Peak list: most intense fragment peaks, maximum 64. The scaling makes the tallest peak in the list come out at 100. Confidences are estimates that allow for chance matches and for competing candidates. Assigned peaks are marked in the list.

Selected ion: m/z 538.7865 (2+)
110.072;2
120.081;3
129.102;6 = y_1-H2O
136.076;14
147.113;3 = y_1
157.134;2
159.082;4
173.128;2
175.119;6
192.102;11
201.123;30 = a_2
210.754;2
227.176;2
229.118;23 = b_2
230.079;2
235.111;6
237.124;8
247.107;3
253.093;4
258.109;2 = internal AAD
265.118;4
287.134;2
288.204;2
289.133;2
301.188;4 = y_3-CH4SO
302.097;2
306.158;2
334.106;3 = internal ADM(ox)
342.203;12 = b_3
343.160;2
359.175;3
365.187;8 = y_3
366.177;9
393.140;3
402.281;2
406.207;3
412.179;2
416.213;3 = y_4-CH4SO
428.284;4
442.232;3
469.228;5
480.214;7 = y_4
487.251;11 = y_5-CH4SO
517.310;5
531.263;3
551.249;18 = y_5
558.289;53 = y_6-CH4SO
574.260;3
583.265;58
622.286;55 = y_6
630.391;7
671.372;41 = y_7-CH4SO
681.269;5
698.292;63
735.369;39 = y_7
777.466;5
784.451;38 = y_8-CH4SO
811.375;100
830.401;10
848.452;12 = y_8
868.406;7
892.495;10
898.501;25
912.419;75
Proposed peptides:
1) DILLAADM(ox)AK	0.99
PTMs: oxidation on M8
Calculated monoisotopic mass: 1075.5583 Da
Share of listed intensity explained: 42%
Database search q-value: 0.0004
Measured neutral mass: 1075.558 Da
Order not fixed by the main ion series: D1-I2, M8-A9
Looks chimeric with: YTLDNYMR/2 at m/z 538.25, with 175.119 -> y_1; 265.118 -> b_2; 306.158 -> y_2; 583.265 -> y_4; 698.292 -> y_5; 811.375 -> y_6; 912.419 -> y_7

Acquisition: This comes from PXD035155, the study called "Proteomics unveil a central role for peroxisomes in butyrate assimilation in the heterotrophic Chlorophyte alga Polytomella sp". Biological source: Polytomella sp. SAG 198.80. Sample conditions: strain: SAG 198.80; material: cells; medium: HBP medium with butyrate (1 gC/L); time: exponential growth phase. The protease used was trypsin. Instrument used: Q Exactive HF.